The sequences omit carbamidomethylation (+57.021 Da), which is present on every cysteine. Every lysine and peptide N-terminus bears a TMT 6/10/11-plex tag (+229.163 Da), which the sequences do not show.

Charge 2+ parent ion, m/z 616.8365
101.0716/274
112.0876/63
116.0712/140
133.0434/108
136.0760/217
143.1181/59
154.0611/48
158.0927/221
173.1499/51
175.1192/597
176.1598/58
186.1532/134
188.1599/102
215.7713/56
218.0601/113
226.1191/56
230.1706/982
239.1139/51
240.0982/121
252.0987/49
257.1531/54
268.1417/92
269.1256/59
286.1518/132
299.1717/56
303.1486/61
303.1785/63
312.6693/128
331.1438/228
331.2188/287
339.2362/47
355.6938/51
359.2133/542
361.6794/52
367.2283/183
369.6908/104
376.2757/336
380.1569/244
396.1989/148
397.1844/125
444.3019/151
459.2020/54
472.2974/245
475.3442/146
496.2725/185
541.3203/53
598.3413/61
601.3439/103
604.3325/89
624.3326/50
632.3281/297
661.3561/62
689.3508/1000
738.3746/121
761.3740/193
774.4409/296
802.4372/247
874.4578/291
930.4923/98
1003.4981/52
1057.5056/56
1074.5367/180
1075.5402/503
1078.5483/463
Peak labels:
* 175.1192 = y_1
* 303.1785 = y_2
* 601.3439 = y_5
* 761.3740 = y_6
* 874.4578 = y_7
* 359.2133 = b_1
* 472.2974 = b_2
* 632.3281 = b_3
* 689.3508 = b_4
* 802.4372 = b_5
* 930.4923 = b_6
* 158.0927 = y_1-NH3
* 286.1518 = y_2-NH3
* 331.2188 = a_1
* 444.3019 = a_2
* 604.3325 = a_3
* 661.3561 = a_4
* 774.4409 = a_5
* 299.1717 = internal-GIQ
* 331.1438 = internal-ICG
* 459.2020 = internal-CGIQ
* 101.0716 = imm Q
* 112.0876 = imm R-NH3
* 133.0434 = imm C(cam)
* 230.1706 = intact tag
Likeliest peptide: EICGIQQR
Probability correct: 99%
Modified residues: only the fixed ones
Monoisotopic mass: 1231.6546 Da
Matched intensity: 58%
Cleavages seen: 7 of 7
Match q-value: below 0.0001
Species: Mus musculus
Measured neutral mass: 1231.658 Da
Residues whose order the peaks leave open: none

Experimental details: Taxon: Mus musculus. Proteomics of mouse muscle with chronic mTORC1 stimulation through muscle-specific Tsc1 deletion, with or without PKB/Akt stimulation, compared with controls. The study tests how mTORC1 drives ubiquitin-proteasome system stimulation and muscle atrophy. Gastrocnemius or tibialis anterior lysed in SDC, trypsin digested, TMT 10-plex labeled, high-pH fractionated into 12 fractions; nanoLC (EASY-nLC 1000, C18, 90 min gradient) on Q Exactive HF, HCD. Conditions of this sample: material: skeletal muscle. Proteins were cut into peptides with trypsin. Instrument of acquisition: Q Exactive HF.